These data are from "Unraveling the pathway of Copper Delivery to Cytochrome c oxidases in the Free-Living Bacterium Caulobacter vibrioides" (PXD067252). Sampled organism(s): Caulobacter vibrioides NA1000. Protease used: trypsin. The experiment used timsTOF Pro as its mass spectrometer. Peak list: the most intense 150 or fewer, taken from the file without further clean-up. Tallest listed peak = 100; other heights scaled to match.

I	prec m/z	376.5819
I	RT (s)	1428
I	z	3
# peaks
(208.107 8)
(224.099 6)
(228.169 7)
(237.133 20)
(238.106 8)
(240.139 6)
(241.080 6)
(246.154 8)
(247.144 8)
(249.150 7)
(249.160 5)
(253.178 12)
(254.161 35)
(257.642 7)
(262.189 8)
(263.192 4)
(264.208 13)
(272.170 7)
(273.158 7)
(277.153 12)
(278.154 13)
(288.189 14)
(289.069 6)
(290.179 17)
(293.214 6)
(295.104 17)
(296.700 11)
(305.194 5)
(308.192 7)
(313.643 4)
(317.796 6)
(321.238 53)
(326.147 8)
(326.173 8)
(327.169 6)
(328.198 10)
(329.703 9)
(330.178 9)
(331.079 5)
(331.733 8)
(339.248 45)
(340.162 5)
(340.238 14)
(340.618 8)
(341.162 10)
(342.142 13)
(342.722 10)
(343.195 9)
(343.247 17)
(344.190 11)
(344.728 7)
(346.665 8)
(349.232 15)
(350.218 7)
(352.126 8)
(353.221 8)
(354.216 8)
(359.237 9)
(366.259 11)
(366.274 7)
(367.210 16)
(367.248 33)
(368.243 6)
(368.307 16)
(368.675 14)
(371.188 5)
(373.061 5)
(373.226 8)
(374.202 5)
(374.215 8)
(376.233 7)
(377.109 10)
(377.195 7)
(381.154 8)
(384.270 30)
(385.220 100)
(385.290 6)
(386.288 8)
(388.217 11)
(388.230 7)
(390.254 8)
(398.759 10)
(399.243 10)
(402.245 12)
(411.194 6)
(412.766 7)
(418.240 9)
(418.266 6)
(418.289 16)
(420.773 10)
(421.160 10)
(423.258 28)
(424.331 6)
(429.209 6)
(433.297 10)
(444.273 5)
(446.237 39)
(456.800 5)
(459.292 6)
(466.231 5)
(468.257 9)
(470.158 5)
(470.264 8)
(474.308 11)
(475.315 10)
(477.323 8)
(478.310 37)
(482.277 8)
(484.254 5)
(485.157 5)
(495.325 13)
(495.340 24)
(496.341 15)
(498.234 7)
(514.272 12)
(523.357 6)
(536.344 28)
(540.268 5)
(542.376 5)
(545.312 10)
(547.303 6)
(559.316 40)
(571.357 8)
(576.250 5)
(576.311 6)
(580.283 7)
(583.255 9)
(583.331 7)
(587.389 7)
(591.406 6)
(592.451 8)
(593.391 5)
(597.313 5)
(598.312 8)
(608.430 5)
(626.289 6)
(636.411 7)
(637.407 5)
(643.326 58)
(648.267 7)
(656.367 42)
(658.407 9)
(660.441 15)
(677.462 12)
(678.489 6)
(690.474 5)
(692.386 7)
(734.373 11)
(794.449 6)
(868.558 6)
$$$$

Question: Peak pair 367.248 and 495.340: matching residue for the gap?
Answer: With a residue mass of 128.095, lysine (K) matches the gap of 128.092.

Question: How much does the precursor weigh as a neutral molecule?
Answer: 1126.724 Da [(m/z − 1.00728) × 3].

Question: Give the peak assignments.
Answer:
ion	m/z
y3	423.26
y4	536.34
b2	254.16
b3	367.25
b4	495.34
b5(2+)	296.70
b2-NH3	237.13
b3-H2O	349.23
b3-NH3	350.22
b4-NH3	478.31
b5-NH3(2+)	288.19
b6-NH3(2+)	344.73
a3	339.25
b4+i	496.34

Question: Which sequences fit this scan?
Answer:
  RPIKPIYIK: probable, 95%

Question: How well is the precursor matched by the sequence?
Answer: The theoretical m/z is 376.5815, which gives an error of +1.1 ppm.

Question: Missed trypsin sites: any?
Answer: No missed sites.

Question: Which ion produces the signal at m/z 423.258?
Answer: m/z 423.258 represents y3, namely the last 3 residues (YIK), charge 1+.

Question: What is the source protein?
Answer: HicA-related toxin-antitoxin protein (CCNA_03983, A0A0H3IXU9), residues 62 to 70.